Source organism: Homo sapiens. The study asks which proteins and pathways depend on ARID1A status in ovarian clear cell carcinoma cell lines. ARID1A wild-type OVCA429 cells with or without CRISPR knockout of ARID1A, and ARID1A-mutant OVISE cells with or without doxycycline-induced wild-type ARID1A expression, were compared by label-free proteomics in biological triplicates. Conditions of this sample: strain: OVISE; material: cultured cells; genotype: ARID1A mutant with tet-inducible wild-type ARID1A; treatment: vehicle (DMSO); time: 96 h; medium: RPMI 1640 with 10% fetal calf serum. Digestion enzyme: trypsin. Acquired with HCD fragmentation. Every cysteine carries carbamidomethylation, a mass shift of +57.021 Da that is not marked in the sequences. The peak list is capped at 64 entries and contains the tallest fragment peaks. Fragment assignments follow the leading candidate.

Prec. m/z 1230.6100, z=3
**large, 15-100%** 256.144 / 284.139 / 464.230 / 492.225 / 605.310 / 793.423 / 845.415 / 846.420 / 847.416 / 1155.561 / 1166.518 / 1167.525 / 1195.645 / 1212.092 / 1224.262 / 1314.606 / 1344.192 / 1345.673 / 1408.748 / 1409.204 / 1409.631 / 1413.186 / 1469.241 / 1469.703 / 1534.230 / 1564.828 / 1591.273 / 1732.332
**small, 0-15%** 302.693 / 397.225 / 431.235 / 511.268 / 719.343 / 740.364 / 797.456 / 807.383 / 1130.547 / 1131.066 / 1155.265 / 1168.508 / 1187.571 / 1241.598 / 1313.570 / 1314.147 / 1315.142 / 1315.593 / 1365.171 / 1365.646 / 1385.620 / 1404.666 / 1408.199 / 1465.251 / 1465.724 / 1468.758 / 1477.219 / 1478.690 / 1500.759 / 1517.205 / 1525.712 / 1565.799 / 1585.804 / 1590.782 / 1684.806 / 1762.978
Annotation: y11 = 1195.65; y14 = 1585.80; y14++ = 793.42; y21++ = 1130.55; y22++ = 1212.09; y24++ = 1314.15; y26++ = 1413.19; y27++ = 1477.22; y28++ = 1534.23; y29++ = 1590.78; y31++ = 1732.33; y26-NH3++ = 1404.67; y28-NH3++ = 1525.71; b4-NH3 = 492.23; b5-NH3 = 605.31; b6-NH3 = 719.34; b7-H2O = 846.42; b7-NH3 = 847.42; precursor-H2O+++ = 1224.26; int. PW-CO = 256.14; int. PW = 284.14; y29++ M+1 = 1591.27
Rank 1: QPPWLNQPTGFYASSSVQDFSRPPPQLVSTSNR at M+1
Certainty: 0.90
Chemical formula: C165H246N46O51
Intensity explained: 51%
Species: Homo sapiens
Observed mass: 3688.808 Da (M+1 peak)